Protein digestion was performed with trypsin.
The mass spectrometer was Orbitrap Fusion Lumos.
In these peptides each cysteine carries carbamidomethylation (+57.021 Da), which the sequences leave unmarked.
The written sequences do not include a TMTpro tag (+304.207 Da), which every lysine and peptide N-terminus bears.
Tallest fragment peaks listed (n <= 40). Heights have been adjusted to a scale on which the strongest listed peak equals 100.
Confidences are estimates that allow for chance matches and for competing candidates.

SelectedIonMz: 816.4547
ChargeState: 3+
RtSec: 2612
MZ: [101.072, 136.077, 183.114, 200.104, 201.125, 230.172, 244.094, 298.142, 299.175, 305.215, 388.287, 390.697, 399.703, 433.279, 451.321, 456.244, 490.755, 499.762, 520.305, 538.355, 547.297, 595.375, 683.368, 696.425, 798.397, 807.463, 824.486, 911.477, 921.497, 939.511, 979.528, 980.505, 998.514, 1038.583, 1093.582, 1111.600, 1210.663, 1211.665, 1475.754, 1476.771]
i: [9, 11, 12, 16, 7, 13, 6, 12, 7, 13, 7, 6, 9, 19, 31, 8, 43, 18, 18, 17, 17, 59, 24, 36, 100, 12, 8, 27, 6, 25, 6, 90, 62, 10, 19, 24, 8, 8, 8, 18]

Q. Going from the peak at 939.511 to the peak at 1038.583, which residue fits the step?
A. The peaks are 99.072 apart, matching valine (V) with residue mass 99.068.

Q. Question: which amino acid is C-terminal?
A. K, lysine.

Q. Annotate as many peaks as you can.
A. 101.072 Q immonium | 136.077 Y immonium | 183.114 IS-H2O internal | 200.104 AQ internal | 201.125 IS internal | 244.094 DQ internal | 299.175 VAQ internal | 305.215 cleaved tag | 433.279 b(1)+ | 451.321 y(1)+ | 520.305 b(2)+ | 538.355 y(2)+ | 595.375 y(3)+ | 683.368 b(3)+ | 696.425 y(4)+ | 798.397 b(4)+ | 807.463 y(5)-NH3+ | 824.486 y(5)+ | 911.477 b(5)+ | 921.497 y(6)-H2O+ | 939.511 y(6)+ | 980.505 b(6)-H2O+ | 998.514 b(6)+ | 1038.583 y(7)+ | 1093.582 b(7)-H2O+ | 1111.600 b(7)+ | 1210.663 b(8)+ | 1211.665 b(8)+ isotope

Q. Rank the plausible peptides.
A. QSYDISIVAQVDQTGSK
Confidence: 99%
Also possible: none in contention

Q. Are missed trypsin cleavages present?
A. There are none.

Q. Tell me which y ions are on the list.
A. y1, y2, y3, y4, y5, y6 and y7.

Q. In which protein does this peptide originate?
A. Histone-arginine methyltransferase CARM1 (Carm1, Q9WVG6), residues 447 to 463.

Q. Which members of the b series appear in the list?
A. b1, b2, b3, b4, b5, b6, b7 and b8.